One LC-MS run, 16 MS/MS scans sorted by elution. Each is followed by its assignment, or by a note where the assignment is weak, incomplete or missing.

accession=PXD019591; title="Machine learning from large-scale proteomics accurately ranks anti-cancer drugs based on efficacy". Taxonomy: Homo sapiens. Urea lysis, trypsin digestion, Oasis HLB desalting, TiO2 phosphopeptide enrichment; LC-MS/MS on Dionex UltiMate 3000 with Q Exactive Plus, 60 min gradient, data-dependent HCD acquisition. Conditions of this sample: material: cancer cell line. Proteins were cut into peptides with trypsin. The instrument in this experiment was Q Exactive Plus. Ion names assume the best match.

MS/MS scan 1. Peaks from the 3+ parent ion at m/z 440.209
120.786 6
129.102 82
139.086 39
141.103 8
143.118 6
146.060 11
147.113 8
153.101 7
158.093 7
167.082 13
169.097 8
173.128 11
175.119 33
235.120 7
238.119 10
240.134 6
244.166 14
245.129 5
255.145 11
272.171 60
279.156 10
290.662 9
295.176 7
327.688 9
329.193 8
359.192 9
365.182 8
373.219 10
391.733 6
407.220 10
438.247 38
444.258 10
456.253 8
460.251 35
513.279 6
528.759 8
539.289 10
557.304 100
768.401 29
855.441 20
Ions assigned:
  175.119 y1
  272.171 y2
  373.219 y3
  460.251 y4
  557.304 y5
  279.156 y5(2+)
  768.401 y7
  158.093 y1-NH3
  255.145 y2-NH3
  539.289 y5-H2O
  167.082 b2-H3PO4
  238.119 b3-H3PO4
  141.103 int PA-CO
  169.097 int PA
Putative IDs:
1. S[Phospho]PAKSPNPSTPR	98%
Organism: Homo sapiens
Observed mass: 1317.605 Da

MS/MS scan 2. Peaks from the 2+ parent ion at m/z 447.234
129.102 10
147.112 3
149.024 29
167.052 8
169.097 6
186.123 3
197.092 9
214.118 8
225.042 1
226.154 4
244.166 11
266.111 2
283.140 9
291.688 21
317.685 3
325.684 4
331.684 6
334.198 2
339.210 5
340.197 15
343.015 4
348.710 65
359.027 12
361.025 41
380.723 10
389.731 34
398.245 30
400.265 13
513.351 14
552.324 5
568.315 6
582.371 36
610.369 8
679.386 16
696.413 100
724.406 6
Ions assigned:
  147.112 y1
  244.166 y2
  400.265 y3
  513.351 y4
  214.118 b2
  129.102 y1-H2O
  226.154 y2-H2O
  582.371 y5-H3PO4
  291.688 y5-H3PO4(2+)
  696.413 y6-H3PO4
  348.710 y6-H3PO4(2+)
  197.092 b2-NH3
  283.140 b3-H3PO4
  552.324 b5-H3PO4
  186.123 a2
  398.245 p-H3PO4(2+)
Putative IDs:
1. VNS[Phospho]LRPK	99%
Organism: Homo sapiens
Observed mass: 892.453 Da

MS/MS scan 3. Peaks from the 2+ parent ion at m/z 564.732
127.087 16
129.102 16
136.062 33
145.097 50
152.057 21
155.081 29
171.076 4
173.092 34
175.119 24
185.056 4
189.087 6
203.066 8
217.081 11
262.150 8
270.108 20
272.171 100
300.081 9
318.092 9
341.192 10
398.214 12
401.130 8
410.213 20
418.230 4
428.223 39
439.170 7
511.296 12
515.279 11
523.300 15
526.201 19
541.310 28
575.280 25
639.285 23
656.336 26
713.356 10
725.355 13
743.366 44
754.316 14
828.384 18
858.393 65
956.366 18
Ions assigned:
  175.119 y1
  272.171 y2
  439.170 y3
  526.201 y4
  639.285 y5
  754.316 y6
  956.366 y8
  173.092 b2
  341.192 y3-H3PO4
  428.223 y4-H3PO4
  541.310 y5-H3PO4
  656.336 y6-H3PO4
  743.366 y7-H3PO4
  858.393 y8-H3PO4
  155.081 b2-H2O
  270.108 b3-H2O
  145.097 a2
  185.056 int DS-H2O
  189.087 int TD-CO
  203.066 int DS
  217.081 int TD
  300.081 int DSD-H2O
  318.092 int DSD
Putative IDs:
1. ATDSDLSS[Phospho]PR	99%
Organism: Homo sapiens
Observed mass: 1127.449 Da

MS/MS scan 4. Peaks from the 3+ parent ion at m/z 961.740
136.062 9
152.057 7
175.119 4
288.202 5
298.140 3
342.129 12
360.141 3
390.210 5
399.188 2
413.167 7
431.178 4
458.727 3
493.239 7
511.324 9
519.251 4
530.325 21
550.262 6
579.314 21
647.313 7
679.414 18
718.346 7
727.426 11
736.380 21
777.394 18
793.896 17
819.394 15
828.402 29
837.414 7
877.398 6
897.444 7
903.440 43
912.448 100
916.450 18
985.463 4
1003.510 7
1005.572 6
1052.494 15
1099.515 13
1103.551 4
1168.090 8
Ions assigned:
  175.119 y1
  390.210 y3
  519.251 y4
  647.313 y5
  718.346 y6
  819.394 y7
  916.450 y8
  458.727 y8(2+)
  431.178 b4
  985.463 y9-H3PO4
  493.239 y9-H3PO4(2+)
  1099.515 y10-H3PO4
  550.262 y10-H3PO4(2+)
  413.167 b4-H2O
  342.129 int ETE-H2O
  360.141 int ETE
Putative IDs:
1. AETEEAAHSVSQEMSVNS[Phospho]PTAQESQR	90%
Organism: Homo sapiens
Observed mass: 2882.198 Da

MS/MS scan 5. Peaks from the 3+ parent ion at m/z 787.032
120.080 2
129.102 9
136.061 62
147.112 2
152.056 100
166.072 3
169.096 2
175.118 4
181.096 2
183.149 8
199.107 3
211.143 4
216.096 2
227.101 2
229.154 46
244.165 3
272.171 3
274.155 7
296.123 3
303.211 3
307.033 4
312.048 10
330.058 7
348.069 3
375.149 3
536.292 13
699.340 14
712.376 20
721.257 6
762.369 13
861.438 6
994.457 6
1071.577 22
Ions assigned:
  175.118 y1
  303.211 y2
  762.369 y6
  861.438 y7
  1071.577 y9
  536.292 y9(2+)
  712.376 y13(2+)
  199.107 b2
  181.096 b2-H2O
Putative IDs:
1. TPESQPDT[Phospho]PPGTPLVSQDEKR	60%
2. TPES[Phospho]QPDTPPGTPLVSQDEKR	20%
3. T[Phospho]PESQPDTPPGTPLVSQDEKR	10%
Organism: Homo sapiens
Observed mass: 2358.074 Da

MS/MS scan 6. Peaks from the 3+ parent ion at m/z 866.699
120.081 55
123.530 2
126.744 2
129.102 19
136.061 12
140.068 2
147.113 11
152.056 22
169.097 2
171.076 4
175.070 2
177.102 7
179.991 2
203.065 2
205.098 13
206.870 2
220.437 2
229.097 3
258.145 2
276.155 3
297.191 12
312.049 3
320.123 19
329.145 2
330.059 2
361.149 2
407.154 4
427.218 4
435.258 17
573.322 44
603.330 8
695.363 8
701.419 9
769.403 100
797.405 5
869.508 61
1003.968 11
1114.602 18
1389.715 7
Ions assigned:
  147.113 y1
  276.155 y2
  573.322 y5
  701.419 y6
  869.508 y8
  435.258 y8(2+)
  1114.602 y11
  1389.715 y14
  695.363 y14(2+)
  797.405 y16(2+)
  205.098 b2
  320.123 b3
  407.154 b4
  129.102 y1-H2O
  258.145 y2-H2O
  1003.968 y20-H3PO4(2+)
  177.102 a2
  169.097 int PA
  175.070 int SS
  203.065 int DS
  297.191 int PAK
  427.218 int PTVE
  120.081 immonium F
Putative IDs:
1. FGDSSDS[Phospho]DNGFSSTGSTPAKPTVEK	85%
2. FGDSS[Phospho]DSDNGFSSTGSTPAKPTVEK	10%
Organism: Homo sapiens
Observed mass: 2597.075 Da

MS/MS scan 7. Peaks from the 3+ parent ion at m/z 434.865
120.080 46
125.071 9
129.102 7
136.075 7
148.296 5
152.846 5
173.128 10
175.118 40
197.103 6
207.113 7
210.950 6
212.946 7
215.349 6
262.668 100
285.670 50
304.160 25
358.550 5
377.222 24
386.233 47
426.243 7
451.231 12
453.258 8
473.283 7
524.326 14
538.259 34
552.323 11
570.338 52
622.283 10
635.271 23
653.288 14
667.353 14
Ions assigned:
  175.118 y1
  304.160 y2
  451.231 y3
  538.259 y4
  653.288 y5
  635.271 y5-H2O
  197.103 b2-NH3
  453.258 b5-H3PO4
  552.323 b6-H3PO4
  667.353 b7-H3PO4
  120.080 immonium F
Putative IDs:
1. GRLGS[Phospho]VDSFER	98%
Organism: Homo sapiens
Observed mass: 1301.573 Da

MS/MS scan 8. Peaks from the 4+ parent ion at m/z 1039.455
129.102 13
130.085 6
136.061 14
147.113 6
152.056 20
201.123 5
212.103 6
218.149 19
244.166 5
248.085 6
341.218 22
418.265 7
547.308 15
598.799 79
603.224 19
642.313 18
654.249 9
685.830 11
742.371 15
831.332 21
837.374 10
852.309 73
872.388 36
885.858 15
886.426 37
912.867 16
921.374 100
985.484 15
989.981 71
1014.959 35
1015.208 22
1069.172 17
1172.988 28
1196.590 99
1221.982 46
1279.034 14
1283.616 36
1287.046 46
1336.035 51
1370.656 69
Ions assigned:
  147.113 y1
  218.149 y2
  418.265 y4
  547.308 y5
  886.426 y8
  1196.590 y11
  598.799 y11(2+)
  1283.616 y12
  642.313 y12(2+)
  1370.656 y13
  685.830 y13(2+)
  742.371 y14(2+)
  1069.172 y31(3+)
  654.249 b6
  885.858 b16(2+)
  921.374 b17(2+)
  1279.034 b24(2+)
  129.102 y1-H2O
  130.085 y1-NH3
  201.123 y2-NH3
  852.309 b8-H3PO4
  872.388 b17-H3PO4(2+)
  912.867 b17-NH3(2+)
  1014.959 p-H3PO4(4+)
  212.103 int PN
  603.224 int PSSESD
  1015.208 p-H3PO4(4+) M+1
Putative IDs:
1. NTADHDES[Phospho]PPRTPTGNAPSSESDIDISSPNVSHDESIAK	75%
2. NTADHDESPPRT[Phospho]PTGNAPSSESDIDISSPNVSHDESIAK	5%
Organism: Homo sapiens
Observed mass: 4153.791 Da

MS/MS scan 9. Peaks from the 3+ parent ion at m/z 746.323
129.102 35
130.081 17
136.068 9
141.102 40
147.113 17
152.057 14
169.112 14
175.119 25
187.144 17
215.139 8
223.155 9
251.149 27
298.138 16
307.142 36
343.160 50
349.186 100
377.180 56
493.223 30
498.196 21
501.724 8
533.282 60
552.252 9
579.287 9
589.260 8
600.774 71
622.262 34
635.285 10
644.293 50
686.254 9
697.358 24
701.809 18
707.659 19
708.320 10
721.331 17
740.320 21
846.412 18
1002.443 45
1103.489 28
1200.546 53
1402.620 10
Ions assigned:
  147.113 y1
  307.142 y2
  493.223 y3
  622.262 y4
  721.331 y5
  1002.443 y8
  501.724 y8(2+)
  1103.489 y9
  552.252 y9(2+)
  1200.546 y10
  600.774 y10(2+)
  644.293 y11(2+)
  1402.620 y12
  701.809 y12(2+)
  129.102 y1-H2O
  635.285 y11-H2O(2+)
  740.320 p-H2O(3+)
  187.144 int TL-CO
  215.139 int TL
  343.160 int SPTG
  579.287 int PTGSHV
Putative IDs:
1. QPS[Phospho]VETLDSPTGSHVEWC[Carbamidomethyl]K	65%
2. QPSVET[Phospho]LDSPTGSHVEWC[Carbamidomethyl]K	30%
Organism: Homo sapiens
Observed mass: 2235.947 Da

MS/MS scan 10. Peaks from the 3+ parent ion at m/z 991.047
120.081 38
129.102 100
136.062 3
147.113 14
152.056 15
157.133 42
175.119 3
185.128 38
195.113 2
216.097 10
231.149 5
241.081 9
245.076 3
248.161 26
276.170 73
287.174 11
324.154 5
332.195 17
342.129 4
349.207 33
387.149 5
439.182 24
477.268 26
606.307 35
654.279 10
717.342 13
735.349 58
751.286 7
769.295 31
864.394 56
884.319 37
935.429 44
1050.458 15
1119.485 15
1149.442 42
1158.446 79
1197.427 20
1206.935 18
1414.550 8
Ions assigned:
  147.113 y1
  248.161 y2
  349.207 y3
  477.268 y4
  606.307 y5
  735.349 y6
  864.394 y7
  935.429 y8
  1050.458 y9
  185.128 b2
  332.195 b3
  129.102 y1-H2O
  717.342 y6-H2O
  1119.485 y10-H3PO4
  157.133 a2
  195.113 int PP
  245.076 int ED
  276.170 int FK
  324.154 int PPE
  342.129 int PED
  387.149 int EEQ
  439.182 int PPED
  120.081 immonium F
Putative IDs:
1. ALFKPPEDS[Phospho]QDDESDS[Phospho]DAEEEQTTK	40%
2. ALFKPPEDS[Phospho]QDDES[Phospho]DSDAEEEQTTK	40%
3. ALFKPPEDSQDDES[Phospho]DS[Phospho]DAEEEQTTK	20%
Organism: Homo sapiens
Observed mass: 2970.119 Da

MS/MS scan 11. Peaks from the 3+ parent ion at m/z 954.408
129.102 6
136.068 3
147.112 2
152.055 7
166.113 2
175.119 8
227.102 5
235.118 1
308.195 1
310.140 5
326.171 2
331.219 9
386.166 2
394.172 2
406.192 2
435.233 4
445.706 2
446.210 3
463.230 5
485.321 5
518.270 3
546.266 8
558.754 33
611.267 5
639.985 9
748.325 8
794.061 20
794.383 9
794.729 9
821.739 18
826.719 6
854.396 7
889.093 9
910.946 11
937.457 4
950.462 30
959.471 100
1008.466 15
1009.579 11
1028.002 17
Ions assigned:
  175.119 y1
  331.219 y2
  166.113 y2(2+)
  445.706 y7(2+)
  558.754 y9(2+)
  1008.466 y17(2+)
  826.719 y21(3+)
  910.946 y16-H3PO4(2+)
  959.471 y17-H3PO4(2+)
  1028.002 y18-H3PO4(2+)
  611.267 b6-H3PO4
  748.325 b7-H3PO4
  227.102 int PE
  235.118 int HP
  308.195 int PPL
  326.171 int PEV
  463.230 int PEVH
Putative IDs:
1. S[Phospho]DTPEVHPPLPISQS[Phospho]PENESNDRR	40%
2. SDT[Phospho]PEVHPPLPISQS[Phospho]PENESNDRR	35%
3. S[Phospho]DTPEVHPPLPIS[Phospho]QSPENESNDRR	5%
4. SDT[Phospho]PEVHPPLPIS[Phospho]QSPENESNDRR	5%
Organism: Homo sapiens
Observed mass: 2860.202 Da

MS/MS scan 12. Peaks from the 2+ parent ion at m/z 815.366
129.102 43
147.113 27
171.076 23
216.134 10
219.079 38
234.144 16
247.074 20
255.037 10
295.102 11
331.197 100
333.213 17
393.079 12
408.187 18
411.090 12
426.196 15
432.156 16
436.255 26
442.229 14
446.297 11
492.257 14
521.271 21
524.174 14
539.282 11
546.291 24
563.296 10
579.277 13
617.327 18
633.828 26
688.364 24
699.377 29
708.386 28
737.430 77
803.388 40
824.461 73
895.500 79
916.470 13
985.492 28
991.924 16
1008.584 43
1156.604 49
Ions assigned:
  147.113 y1
  333.213 y3
  446.297 y4
  737.430 y7
  824.461 y8
  895.500 y9
  1008.584 y10
  255.037 b2
  129.102 y1-H2O
  411.090 b4-H3PO4
  524.174 b5-H3PO4
  492.257 int PGHIS
Putative IDs:
1. SS[Phospho]SS[Phospho]LLASPGHISVK	30%
2. SS[Phospho]S[Phospho]SLLASPGHISVK	25%
3. S[Phospho]SSS[Phospho]LLASPGHISVK	20%
4. S[Phospho]SS[Phospho]SLLASPGHISVK	15%
Organism: Homo sapiens
Observed mass: 1628.717 Da

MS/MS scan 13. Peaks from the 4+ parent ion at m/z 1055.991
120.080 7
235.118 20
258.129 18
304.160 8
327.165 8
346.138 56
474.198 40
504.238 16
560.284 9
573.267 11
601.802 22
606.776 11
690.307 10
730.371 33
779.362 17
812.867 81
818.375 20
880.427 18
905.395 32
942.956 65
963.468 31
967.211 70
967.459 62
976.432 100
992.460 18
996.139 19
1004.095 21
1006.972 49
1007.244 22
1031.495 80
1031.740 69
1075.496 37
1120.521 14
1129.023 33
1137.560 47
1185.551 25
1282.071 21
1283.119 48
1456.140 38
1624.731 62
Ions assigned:
  304.160 y2
  504.238 y4
  690.307 y6
  818.375 y8
  905.395 y9
  976.432 y10
  1075.496 y11
  606.776 y12(2+)
  1624.731 y16
  812.867 y16(2+)
  942.956 y18(2+)
  1129.023 y22(2+)
  1185.551 y23(2+)
  996.139 y28(3+)
  1120.521 y22-NH3(2+)
  1137.560 b12-H3PO4
  779.362 b15-H3PO4(2+)
  1031.495 p-H3PO4(4+)
  235.118 int PH
  560.284 int PPHLD
  120.080 immonium F
  1031.740 p-H3PO4(4+) M+1
Putative IDs:
1. AVS[Phospho]PPHLDGPPSPRS[Phospho]PVIGSEVFLPNSNHVASGAGEAEER	45%
2. AVSPPHLDGPPS[Phospho]PRS[Phospho]PVIGSEVFLPNSNHVASGAGEAEER	25%
3. AVS[Phospho]PPHLDGPPS[Phospho]PRSPVIGSEVFLPNSNHVASGAGEAEER	20%
Organism: Homo sapiens
Observed mass: 4219.935 Da

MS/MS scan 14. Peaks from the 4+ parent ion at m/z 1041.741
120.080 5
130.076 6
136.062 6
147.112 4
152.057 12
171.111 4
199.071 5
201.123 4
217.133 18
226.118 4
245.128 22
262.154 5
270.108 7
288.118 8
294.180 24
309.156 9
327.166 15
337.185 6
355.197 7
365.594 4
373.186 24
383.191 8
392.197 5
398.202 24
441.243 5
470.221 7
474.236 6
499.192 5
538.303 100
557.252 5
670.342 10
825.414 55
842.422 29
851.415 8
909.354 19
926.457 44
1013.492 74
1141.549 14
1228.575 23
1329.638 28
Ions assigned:
  147.112 y1
  294.180 y2
  441.243 y3
  538.303 y4
  825.414 y7
  926.457 y8
  1013.492 y9
  1141.549 y10
  1228.575 y11
  1329.638 y12
  851.415 y15(2+)
  288.118 b3
  270.108 b3-H2O
  383.191 b4-H2O
  470.221 b5-H2O
  557.252 b6-H2O
  670.342 b7-H2O
  842.422 b9-H2O
  201.123 int SL
  217.133 int PF-CO
  245.128 int PF
  309.156 int PTQ-H2O
  327.166 int PTQ
  373.186 int PFQ
  392.197 int PFF
  398.202 int APTQ
  474.236 int PFQT
  120.080 immonium F
Putative IDs:
1. EASLSSLTAPTQAPMSNS[Phospho]PSKPSLPFQTSQSTGTEPFFK	40%
2. EASLSSLTAPTQAPMS[Phospho]NSPSKPSLPFQTSQSTGTEPFFK	10%
3. EASLSSLTAPTQAPMSNSPS[Phospho]KPSLPFQTSQSTGTEPFFK	10%
4. EASLSSLTAPTQAPMSNSPSKPS[Phospho]LPFQTSQSTGTEPFFK	5%
Observed mass: 4162.935 Da

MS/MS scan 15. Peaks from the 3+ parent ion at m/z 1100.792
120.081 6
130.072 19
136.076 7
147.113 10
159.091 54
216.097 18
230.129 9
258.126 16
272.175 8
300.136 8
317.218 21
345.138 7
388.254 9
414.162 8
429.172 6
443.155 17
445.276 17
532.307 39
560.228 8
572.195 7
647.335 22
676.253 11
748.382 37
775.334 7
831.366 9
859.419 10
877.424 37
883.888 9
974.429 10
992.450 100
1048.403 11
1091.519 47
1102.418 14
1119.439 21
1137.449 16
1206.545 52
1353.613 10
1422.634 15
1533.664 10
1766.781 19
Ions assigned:
  147.113 y1
  317.218 y3
  388.254 y4
  445.276 y5
  532.307 y6
  647.335 y7
  748.382 y8
  877.424 y9
  992.450 y10
  1091.519 y11
  1206.545 y12
  1353.613 y13
  258.126 b2
  1137.449 b11
  859.419 y9-H2O
  1422.634 y14-H3PO4
  1766.781 y17-H3PO4
  883.888 y17-H3PO4(2+)
  1048.403 b10-H2O
  1119.439 b11-H2O
  230.129 a2
  216.097 int SQ
  345.138 int SQE
  120.081 immonium F
  136.076 immonium Y
  159.091 immonium W
Putative IDs:
1. WAYNNSDGGTAWISQES[Phospho]FDVDETDSGAGLK	75%
2. WAYNNSDGGTAWIS[Phospho]QESFDVDETDSGAGLK	25%
Organism: Homo sapiens
Observed mass: 3299.354 Da

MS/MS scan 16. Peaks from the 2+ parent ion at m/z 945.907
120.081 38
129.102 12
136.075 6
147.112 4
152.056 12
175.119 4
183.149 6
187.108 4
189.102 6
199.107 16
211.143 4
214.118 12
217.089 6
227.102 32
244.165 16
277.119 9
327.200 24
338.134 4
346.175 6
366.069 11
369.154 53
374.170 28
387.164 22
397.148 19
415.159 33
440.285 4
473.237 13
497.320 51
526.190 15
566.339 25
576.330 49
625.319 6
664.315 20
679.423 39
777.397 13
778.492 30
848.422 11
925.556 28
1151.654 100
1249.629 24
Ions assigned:
  147.112 y1
  244.165 y2
  497.320 y4
  664.315 y5
  777.397 y6
  1249.629 y10
  625.319 y10(2+)
  366.069 b3
  129.102 y1-H2O
  566.339 y5-H3PO4
  679.423 y6-H3PO4
  778.492 y7-H3PO4
  925.556 y8-H3PO4
  1151.654 y10-H3PO4
  576.330 y10-H3PO4(2+)
  415.159 b4-H3PO4
  199.107 int EP-CO
  227.102 int EP
  277.119 int FE
  374.170 int FEP
  473.237 int PEFV
  120.081 immonium F
Putative IDs:
1. [Gln->pyro-Glu]-QS[Phospho]SFEPEFVIS[Phospho]PRPK	50%
2. [Gln->pyro-Glu]-QSS[Phospho]FEPEFVIS[Phospho]PRPK	50%
Organism: Homo sapiens
Observed mass: 1889.799 Da